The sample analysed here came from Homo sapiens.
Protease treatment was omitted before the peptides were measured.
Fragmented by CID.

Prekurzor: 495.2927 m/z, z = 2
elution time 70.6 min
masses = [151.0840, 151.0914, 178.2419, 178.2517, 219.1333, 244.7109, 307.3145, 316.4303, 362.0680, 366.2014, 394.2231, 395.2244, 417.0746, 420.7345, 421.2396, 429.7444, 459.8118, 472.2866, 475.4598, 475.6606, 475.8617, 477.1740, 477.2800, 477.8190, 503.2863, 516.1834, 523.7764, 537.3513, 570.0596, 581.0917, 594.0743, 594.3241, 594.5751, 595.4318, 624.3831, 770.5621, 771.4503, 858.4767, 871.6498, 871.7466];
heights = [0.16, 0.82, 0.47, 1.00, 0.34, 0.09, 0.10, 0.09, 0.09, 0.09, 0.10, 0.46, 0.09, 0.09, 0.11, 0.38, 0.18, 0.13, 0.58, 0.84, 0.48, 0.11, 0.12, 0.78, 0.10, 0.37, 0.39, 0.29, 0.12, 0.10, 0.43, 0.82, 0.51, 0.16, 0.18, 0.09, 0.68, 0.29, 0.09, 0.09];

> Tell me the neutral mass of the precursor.
988.571 Da; that is (m/z − 1.00728) times 2.

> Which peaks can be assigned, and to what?
219.13: y2 +SL, 366.20: y3 +F, 537.35: b5, 624.38: b6 +S, 771.45: b7 +F, 858.48: b8 +S, 429.74: b8(2+), 151.08: b2-H2O, 420.73: b8-H2O(2+)

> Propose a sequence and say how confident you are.
APRVLSFSL
Confidence: 99%

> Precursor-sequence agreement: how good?
Error +0.3 ppm vs. calculated m/z 495.2926.

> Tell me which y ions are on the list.
y2 and y3.

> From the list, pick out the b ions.
b5, b6, b7 and b8.

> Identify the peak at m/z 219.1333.
The signal at m/z 219.1333 corresponds to y2, namely the last 2 residues (SL), charge 1+.